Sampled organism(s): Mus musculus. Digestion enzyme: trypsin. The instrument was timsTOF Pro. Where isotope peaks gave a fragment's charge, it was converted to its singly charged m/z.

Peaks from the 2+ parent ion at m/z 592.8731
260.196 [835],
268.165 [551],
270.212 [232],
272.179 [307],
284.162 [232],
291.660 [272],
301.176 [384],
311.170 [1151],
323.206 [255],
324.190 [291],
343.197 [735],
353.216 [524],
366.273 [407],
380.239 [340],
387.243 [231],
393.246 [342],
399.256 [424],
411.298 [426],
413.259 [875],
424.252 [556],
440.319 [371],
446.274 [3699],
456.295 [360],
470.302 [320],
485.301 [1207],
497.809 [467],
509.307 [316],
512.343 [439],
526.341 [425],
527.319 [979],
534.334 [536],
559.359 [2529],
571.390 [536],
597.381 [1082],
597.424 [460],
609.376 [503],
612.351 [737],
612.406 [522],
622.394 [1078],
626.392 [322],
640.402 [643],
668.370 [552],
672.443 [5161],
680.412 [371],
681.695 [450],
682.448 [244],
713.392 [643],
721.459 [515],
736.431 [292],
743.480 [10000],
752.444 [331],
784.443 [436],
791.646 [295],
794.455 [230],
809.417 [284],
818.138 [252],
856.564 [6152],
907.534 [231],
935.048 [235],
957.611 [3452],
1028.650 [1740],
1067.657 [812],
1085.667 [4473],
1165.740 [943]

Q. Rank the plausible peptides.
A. VGATLALLWLK
Match confidence: confident

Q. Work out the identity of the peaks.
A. 743.480 y6; 856.564 y7; 672.443 y5; 1085.667 y10; 446.274 y3; 957.611 y8; 559.359 y4; 1028.650 y9; 311.170 b4-H2O; 260.196 y2; 1067.657 y10-H2O; 343.197 int(GATL); 424.252 b5-H2O; 534.334 y10-H2O++; 721.459 b8-H2O; 411.298 int(LALL); 526.341 int(LLWL); 626.392 b7; 470.302 y8-H2O++; 907.534 b9-H2O

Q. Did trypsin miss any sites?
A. No missed sites.

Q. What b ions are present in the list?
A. b7.